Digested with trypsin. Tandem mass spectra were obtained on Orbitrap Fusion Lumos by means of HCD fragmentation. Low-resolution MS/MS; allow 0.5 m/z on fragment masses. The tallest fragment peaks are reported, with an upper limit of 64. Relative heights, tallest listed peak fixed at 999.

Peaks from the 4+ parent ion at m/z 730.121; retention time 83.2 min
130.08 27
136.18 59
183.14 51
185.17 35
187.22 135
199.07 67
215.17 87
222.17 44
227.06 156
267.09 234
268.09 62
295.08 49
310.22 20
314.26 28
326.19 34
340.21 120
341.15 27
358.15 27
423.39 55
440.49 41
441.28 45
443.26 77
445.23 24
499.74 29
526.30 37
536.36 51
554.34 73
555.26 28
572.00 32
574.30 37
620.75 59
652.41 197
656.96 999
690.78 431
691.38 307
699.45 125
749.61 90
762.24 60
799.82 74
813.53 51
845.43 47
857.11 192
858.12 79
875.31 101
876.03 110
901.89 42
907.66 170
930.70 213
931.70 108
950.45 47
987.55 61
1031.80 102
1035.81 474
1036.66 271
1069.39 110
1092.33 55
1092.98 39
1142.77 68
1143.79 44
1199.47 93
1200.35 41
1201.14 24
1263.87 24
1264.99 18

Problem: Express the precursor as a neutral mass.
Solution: 2916.455 Da = 4 × (m/z − 1.00728).

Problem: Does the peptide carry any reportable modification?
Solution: No, nothing to report.

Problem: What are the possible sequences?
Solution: MYPELTLPLFSEVSQRFPTTHPNGR - very strong, 99%

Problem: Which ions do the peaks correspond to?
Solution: 136.18 = imm Y; 215.17 = y2-NH3; 222.17 = y4++; 267.09 = a2; 295.08 = b2; 443.26 = y4; 690.78 = y18+++; 699.45 = y12++; 813.53 = y14++; 857.11 = y15++; 875.31 = y23+++; 930.70 = y16++; 1035.81 = y18++; 1092.33 = y19++; 1142.77 = y20++; 1199.47 = y21++; 1263.87 = y22++

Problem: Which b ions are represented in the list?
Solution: b2.